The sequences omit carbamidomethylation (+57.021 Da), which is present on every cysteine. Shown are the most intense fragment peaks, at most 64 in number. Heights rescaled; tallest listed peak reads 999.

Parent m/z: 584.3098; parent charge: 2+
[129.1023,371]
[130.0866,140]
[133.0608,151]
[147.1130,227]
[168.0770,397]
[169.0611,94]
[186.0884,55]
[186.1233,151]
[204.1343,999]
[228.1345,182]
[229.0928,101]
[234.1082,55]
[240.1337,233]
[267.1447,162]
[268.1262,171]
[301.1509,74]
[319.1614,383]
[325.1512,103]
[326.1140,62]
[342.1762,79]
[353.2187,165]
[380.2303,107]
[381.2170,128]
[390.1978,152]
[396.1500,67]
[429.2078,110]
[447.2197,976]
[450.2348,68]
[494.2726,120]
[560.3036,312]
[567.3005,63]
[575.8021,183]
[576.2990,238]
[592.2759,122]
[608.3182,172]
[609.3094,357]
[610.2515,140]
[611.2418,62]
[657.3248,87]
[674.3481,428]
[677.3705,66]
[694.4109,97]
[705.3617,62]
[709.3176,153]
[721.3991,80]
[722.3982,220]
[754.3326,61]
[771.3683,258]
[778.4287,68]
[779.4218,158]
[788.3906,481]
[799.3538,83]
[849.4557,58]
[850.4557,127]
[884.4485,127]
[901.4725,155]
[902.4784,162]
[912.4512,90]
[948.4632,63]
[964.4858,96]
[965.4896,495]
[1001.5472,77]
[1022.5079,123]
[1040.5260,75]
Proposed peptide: no reliable match

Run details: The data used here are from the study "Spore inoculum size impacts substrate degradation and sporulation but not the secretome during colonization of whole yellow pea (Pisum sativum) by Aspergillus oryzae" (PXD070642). Organisms in this study: Lathyrus oleraceus and Aspergillus oryzae RIB40. Conditions of this sample: material: aqueous extract of colonized pea; time: 7 days; medium: whole yellow pea (solid-state fermentation). The peptides come from proteins digested with trypsin. The spectra were recorded on Orbitrap Exploris 480.